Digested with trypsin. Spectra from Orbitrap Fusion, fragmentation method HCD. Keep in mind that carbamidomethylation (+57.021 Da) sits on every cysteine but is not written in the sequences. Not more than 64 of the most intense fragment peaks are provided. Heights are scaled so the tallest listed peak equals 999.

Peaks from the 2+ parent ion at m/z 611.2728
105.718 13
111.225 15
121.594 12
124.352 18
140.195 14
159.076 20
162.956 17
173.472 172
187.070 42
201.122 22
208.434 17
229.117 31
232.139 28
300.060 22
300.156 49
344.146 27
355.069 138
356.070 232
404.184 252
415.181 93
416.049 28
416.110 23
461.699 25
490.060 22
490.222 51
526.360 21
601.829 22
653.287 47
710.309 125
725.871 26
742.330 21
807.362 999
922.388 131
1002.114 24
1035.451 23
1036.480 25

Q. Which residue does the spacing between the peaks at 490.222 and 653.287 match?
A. The residue mass of tyrosine (Y) is 163.063, which matches the gap of 163.065.

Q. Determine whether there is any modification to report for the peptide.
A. Negative.

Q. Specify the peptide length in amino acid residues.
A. The peptide has 11 residues.

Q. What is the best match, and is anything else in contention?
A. ADLDPGYEEGR [0.99]

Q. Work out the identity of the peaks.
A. 232.139 -> y2, 490.222 -> y4, 653.287 -> y5, 710.309 -> y6, 807.362 -> y7, 404.184 -> y7(2+), 922.388 -> y8, 461.699 -> y8(2+), 187.070 -> b2, 300.156 -> b3, 415.181 -> b4, 159.076 -> a2, 201.122 -> internal DL-28, 229.117 -> internal DL, 344.146 -> internal DLD

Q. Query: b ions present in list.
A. b2, b3 and b4.

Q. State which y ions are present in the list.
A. y2, y4, y5, y6, y7 and y8.

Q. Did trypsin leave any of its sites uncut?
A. Missed cleavages: none.

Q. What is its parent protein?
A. Nuclear cap-binding protein subunit 2 (cbc2, B6JXD6), residues 105 to 115.